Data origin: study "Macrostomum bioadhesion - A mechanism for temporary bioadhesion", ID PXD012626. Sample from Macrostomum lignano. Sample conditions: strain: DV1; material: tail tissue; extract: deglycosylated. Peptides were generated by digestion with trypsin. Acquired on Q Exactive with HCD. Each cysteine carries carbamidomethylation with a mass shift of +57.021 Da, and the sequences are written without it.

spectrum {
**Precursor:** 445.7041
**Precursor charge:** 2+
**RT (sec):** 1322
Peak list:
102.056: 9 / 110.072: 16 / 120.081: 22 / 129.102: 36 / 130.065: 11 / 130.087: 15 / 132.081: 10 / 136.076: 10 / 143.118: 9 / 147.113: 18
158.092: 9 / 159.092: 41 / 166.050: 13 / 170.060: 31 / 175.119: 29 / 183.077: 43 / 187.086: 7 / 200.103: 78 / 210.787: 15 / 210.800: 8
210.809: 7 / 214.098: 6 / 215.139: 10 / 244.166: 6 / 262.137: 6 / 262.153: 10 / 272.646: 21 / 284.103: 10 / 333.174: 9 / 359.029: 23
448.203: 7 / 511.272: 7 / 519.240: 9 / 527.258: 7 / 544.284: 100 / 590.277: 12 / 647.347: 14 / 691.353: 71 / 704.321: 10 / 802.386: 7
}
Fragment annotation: 129.102 y1-H2O+, 130.087 y1-NH3+, 147.113 y1+, 159.092 imm W, 262.137 y2+, 284.103 b2-NH3+, 333.174 y3+, 448.203 y4+, 519.240 y5+, 590.277 y6+, 704.321 y7+
Suggested sequence: WNAADADK
Est. probability: 99%
Next best: -
Calculated monoisotopic mass: 889.3930 Da
Share of listed intensity explained: 22%
Cleavages seen: 7 of 7
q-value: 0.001
Source protein: EF-hand domain-containing protein (BOX15_Mlig031539g2, A0A267GKA7)
Species: Macrostomum lignano